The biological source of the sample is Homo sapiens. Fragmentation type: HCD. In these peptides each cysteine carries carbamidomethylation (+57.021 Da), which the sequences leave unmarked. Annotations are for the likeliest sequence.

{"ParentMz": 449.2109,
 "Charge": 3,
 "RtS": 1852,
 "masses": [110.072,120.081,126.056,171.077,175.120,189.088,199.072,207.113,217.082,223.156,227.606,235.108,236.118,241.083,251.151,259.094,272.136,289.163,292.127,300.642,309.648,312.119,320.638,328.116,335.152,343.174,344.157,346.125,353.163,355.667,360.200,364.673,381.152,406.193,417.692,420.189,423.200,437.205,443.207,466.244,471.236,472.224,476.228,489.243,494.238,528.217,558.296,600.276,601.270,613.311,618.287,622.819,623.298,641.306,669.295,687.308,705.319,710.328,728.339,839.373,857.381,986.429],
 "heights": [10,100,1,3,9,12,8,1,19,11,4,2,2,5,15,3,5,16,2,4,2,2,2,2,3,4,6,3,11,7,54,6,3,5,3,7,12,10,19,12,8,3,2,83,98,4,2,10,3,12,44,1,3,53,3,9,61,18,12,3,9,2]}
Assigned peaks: 120.081 F immonium, 494.238 b5, 489.243 y4, 705.319 y6, 360.200 y3, 641.306 b6, 618.287 y5, 443.207 precursor-H2O+++, 217.082 internal-SE, 710.328 b7-H2O, 289.163 y2, 251.151 b2, 728.339 b7, 423.200 b4, 613.311 a6, 466.244 a5, 189.088 internal-SE-CO, 353.163 y6++, 223.156 a2, 110.072 H immonium, 600.276 y5-H2O, 175.120 y1, 687.308 y6-H2O, 857.381 b8, 199.072 internal-SE-H2O, 471.236 y4-H2O, 355.667 b7-H2O++, 420.189 b8-H2O++, 364.673 b7++, 344.157 y6-H2O++, 241.083 internal-EE-H2O, 272.136 y2-NH3, 343.174 y3-NH3, 300.642 y5-H2O++, 417.692 y7-H2O++, 346.125 internal-SEE, 259.094 internal-EE, 623.298 b6-H2O, 839.373 b8-H2O, 235.108 internal-FS, 236.118 y4-H2O++, 476.228 b5-H2O, 309.648 y5++, 328.116 internal-SEE-H2O, 986.429 b9, 207.113 internal-FS-CO
Peptide call: HIGDAFSEEANR
Confidence in the match: almost certain
PTMs: none
Calculated monoisotopic mass: 1344.6058 Da
Precursor error: +3.7 ppm
Source protein: Lysyl oxidase homolog 3 (LOXL3, P58215)
Species: Homo sapiens
Order not shown by the fragments: H1-I2, G3-D4